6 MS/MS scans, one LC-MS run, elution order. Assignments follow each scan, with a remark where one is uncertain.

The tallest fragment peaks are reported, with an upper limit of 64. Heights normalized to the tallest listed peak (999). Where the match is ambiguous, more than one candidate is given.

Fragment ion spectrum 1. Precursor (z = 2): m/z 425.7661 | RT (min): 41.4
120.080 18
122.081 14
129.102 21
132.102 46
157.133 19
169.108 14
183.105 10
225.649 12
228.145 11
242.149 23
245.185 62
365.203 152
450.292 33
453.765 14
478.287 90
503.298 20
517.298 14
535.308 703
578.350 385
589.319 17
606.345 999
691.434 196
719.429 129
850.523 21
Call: RAHLGALL
How sure: 95%
Interpreted peaks: y1 = 132.102, y2 = 245.185, b2 = 228.145, b3 = 365.203, b4 = 478.287, b5 = 535.308, b6 = 606.345, b7 = 719.429, b5-H2O = 517.298, b6-NH3 = 589.319, a4 = 450.292, a6 = 578.350, a7 = 691.434, prec = 850.523, internal LGA = 242.149

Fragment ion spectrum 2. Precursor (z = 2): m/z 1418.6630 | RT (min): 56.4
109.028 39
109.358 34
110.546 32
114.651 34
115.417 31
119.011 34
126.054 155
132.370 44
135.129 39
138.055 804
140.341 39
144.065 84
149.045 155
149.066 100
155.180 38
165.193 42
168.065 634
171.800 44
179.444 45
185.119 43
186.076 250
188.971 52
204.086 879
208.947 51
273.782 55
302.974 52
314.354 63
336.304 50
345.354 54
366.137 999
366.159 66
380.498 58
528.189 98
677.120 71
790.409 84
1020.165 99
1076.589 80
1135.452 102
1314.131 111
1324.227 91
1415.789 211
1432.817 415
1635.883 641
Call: not identified

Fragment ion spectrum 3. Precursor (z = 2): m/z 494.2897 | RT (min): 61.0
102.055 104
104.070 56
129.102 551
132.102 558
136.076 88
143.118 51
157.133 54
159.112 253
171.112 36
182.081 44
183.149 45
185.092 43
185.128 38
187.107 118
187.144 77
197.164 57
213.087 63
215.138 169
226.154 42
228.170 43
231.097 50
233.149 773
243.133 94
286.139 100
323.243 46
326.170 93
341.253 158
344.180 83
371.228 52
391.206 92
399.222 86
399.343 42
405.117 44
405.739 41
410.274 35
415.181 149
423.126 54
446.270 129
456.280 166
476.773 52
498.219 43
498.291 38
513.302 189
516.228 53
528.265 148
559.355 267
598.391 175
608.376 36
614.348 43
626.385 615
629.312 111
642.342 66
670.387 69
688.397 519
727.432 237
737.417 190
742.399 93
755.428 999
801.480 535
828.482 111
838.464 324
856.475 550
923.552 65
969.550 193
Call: KVIDGLETL
How sure: 98%
Source protein: Peptidyl-prolyl cis-trans isomerase-like 3 (PPIL3, Q9H2H8)
Interpreted peaks: y1 = 132.102, y2 = 233.149, b2 = 228.170, b3 = 341.253, b4 = 456.280, b5 = 513.302, b6 = 626.385, b7 = 755.428, b8 = 856.475, y2-H2O = 215.138, y3-H2O = 344.180, y6-H2O = 629.312, y7-H2O = 742.399, b3-H2O = 323.243, b6-H2O = 608.376, b7-H2O = 737.417, b8-H2O = 838.464, a6 = 598.391, a7 = 727.432, a8 = 828.482, internal GL-CO = 143.118, internal GL = 171.112, internal ET-H2O = 213.087, internal ET = 231.097, internal LE = 243.133, internal IDG = 286.139, internal IDGL = 399.222, internal DGLE = 415.181, immonium E = 102.055

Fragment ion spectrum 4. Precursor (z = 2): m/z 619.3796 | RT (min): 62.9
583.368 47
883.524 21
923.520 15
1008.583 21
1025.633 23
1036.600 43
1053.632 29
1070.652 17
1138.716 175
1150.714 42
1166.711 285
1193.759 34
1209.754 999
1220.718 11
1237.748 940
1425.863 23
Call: not identified

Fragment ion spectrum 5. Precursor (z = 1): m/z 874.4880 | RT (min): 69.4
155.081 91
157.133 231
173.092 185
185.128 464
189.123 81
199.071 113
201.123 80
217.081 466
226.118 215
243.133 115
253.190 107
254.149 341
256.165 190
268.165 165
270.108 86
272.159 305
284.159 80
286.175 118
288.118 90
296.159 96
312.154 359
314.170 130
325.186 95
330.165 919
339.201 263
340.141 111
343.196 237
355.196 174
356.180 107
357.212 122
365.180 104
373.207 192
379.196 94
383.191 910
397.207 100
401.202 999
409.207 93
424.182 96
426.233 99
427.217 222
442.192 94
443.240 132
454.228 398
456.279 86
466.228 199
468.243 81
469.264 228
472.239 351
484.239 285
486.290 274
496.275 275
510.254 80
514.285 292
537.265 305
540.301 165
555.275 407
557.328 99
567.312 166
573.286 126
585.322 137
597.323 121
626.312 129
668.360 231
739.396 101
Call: TAIADITAV
How sure: 80%
Also possible: ALATDITAV (prob. 10%)
More than one sequence is compatible with the scan.
Interpreted peaks, taking the likeliest candidate: y2 = 189.123, b2 = 173.092, b3 = 286.175, b4 = 357.212, b5 = 472.239, b6 = 585.322, y3-H2O = 272.159, b4-H2O = 339.201, b5-H2O = 454.228, b6-H2O = 567.312, b7-H2O = 668.360, b8-H2O = 739.396, a6 = 557.328

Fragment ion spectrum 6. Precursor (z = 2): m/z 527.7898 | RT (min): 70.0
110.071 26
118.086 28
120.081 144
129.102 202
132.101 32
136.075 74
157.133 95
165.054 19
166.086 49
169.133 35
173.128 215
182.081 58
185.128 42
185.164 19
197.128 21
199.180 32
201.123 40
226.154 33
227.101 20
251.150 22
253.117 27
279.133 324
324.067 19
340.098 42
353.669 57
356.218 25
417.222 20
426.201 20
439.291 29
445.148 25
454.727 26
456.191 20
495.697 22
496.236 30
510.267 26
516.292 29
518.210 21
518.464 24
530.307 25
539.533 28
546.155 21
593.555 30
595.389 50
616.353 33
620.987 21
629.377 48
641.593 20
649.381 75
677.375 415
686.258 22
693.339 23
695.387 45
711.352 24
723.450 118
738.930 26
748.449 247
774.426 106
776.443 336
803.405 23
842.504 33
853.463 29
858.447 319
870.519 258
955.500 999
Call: no reliable match

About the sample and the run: Experimental condition: organism: Homo sapiens infected with Mycobacterium bovis BCG; strain: THP-1; material: macrophage-like cells (PMA-differentiated); treatment: infection with BCG-GFP; extract: HLA class I-bound peptides (W6/32 immunoprecipitation); fraction: pooled odd HPLC fractions. Protease digestion: not performed. Instrument of acquisition: Orbitrap Fusion Lumos.